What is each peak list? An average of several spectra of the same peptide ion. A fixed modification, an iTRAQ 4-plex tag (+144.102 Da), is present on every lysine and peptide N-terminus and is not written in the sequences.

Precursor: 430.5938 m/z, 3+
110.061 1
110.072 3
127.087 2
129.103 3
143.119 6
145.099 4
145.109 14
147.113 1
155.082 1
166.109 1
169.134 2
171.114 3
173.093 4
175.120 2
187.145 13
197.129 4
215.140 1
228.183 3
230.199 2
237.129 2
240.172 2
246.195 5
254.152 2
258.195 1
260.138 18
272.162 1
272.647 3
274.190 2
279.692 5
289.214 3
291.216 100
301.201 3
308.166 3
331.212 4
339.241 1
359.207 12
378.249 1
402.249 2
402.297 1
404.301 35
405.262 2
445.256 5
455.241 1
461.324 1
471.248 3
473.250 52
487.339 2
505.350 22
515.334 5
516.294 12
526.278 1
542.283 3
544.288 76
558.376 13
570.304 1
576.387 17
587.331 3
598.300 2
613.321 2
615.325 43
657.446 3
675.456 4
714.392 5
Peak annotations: 291.216 y1+ | 404.301 y2+ | 505.350 y3+ | 576.387 y4+ | 675.456 y5+ | 260.138 b1+ | 359.207 b2+ | 473.250 b3+ | 544.288 b4+ | 615.325 b5+ | 714.392 b6+ | 274.190 y1-NH3+ | 487.339 y3-H2O+ | 558.376 y4-H2O+ | 279.692 y4-H2O++ | 657.446 y5-H2O+ | 455.241 b3-H2O+ | 526.278 b4-H2O+ | 598.300 b5-NH3+ | 331.212 a2+ | 445.256 a3+ | 516.294 a4+ | 587.331 a5+ | 143.119 int. AV-CO | 145.099 int. AT-CO | 155.082 int. AT-H2O | 171.114 int. AV | 173.093 int. AT | 187.145 int. TI-CO | 197.129 int. TI-H2O | 215.140 int. TI | 254.152 int. VAT-H2O | 272.162 int. VAT | 145.109 whole tag
Peptide: DVNAAVATIK [high]
Modified residues: only the fixed ones; Chemical formula: C51[13C]6H100N14[15N]2O17; Theoretical neutral mass: 1288.7594 Da; Share of listed intensity explained: 88%; Bonds covered: 9 of 9; Order not fixed by the main ion series: none

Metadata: Sampled organism(s): Plasmodium falciparum. The fragments were produced by HCD.